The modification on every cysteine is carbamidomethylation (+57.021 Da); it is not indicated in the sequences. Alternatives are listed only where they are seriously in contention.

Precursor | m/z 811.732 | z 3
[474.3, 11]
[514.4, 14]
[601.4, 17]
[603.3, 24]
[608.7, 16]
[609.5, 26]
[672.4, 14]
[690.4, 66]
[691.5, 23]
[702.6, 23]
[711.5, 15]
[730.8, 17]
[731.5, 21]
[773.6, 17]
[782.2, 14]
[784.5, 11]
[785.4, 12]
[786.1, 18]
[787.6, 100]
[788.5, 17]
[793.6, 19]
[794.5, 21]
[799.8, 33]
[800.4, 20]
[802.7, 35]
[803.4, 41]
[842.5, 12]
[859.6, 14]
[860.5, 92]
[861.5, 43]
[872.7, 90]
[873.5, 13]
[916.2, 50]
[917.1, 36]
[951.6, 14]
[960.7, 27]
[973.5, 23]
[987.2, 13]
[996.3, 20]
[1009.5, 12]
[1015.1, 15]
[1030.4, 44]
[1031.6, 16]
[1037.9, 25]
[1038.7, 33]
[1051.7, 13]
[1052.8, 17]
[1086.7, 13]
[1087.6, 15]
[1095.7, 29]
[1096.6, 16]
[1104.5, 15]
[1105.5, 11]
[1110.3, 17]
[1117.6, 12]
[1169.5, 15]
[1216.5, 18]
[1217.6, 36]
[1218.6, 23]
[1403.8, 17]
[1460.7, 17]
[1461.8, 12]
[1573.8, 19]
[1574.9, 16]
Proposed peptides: {"TLVEASPYDQIWGIGLSEDDPK": "almost certain, 99%"}
PTMs: none
Intensity explained: 63%
Bonds covered: 14 of 21
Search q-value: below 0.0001
Protein's organism: Magallana gigas
Precursor neutral mass: 2432.174 Da
Stretches of unproven order: T1-L2, V3-E4, P7-Q10, P21-K22
Labelled peaks:
[474.3, 11] <y4>
[514.4, 14] <b5>
[601.4, 17] <b6>
[603.3, 24] <y5>
[608.7, 16] <unassigned>
[609.5, 26] <unassigned>
[672.4, 14] <y6-H2O>
[690.4, 66] <y6>
[691.5, 23] <y6 M+1>
[702.6, 23] <b12++>
[711.5, 15] <unassigned>
[730.8, 17] <unassigned>
[731.5, 21] <unassigned>
[773.6, 17] <unassigned>
[782.2, 14] <unassigned>
[784.5, 11] <unassigned>
[785.4, 12] <y7-H2O>
[786.1, 18] <unassigned>
[787.6, 100] <b14++>
[788.5, 17] <unassigned>
[793.6, 19] <unassigned>
[794.5, 21] <unassigned>
[799.8, 33] <unassigned>
[800.4, 20] <unassigned>
[802.7, 35] <unassigned>
[803.4, 41] <y7>
[842.5, 12] <unassigned>
[859.6, 14] <y15-H2O++>
[860.5, 92] <y8>
[861.5, 43] <unassigned>
[872.7, 90] <b16++>
[873.5, 13] <unassigned>
[916.2, 50] <b17++>
[917.1, 36] <unassigned>
[951.6, 14] <y17-H2O++>
[960.7, 27] <y17++>
[973.5, 23] <y9>
[987.2, 13] <unassigned>
[996.3, 20] <y18++>
[1009.5, 12] <unassigned>
[1015.1, 15] <unassigned>
[1030.4, 44] <y10>
[1031.6, 16] <y10 M+1>
[1037.9, 25] <unassigned>
[1038.7, 33] <unassigned>
[1051.7, 13] <y19-H2O++>
[1052.8, 17] <unassigned>
[1086.7, 13] <b20-H2O++>
[1087.6, 15] <unassigned>
[1095.7, 29] <b20++>
[1096.6, 16] <unassigned>
[1104.5, 15] <b10>
[1105.5, 11] <b10 M+1>
[1110.3, 17] <y20++>
[1117.6, 12] <unassigned>
[1169.5, 15] <unassigned>
[1216.5, 18] <y11>
[1217.6, 36] <b11>
[1218.6, 23] <b11 M+1>
[1403.8, 17] <b12>
[1460.7, 17] <b13>
[1461.8, 12] <b13 M+1>
[1573.8, 19] <b14>
[1574.9, 16] <b14 M+1>

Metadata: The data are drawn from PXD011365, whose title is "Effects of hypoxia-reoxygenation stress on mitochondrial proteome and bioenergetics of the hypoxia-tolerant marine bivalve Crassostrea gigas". The sample material stems from Magallana gigas. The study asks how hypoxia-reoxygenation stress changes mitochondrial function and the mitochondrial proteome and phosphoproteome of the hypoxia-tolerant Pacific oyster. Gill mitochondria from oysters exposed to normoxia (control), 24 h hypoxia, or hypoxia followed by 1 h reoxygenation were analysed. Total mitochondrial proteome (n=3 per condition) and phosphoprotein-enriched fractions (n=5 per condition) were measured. Conditions of this sample: material: gill mitochondria; extract: phosphoprotein-enriched mitochondrial proteins. The protein sample was treated with trypsin for digestion. Fragment m/z values are accurate only to about 0.5.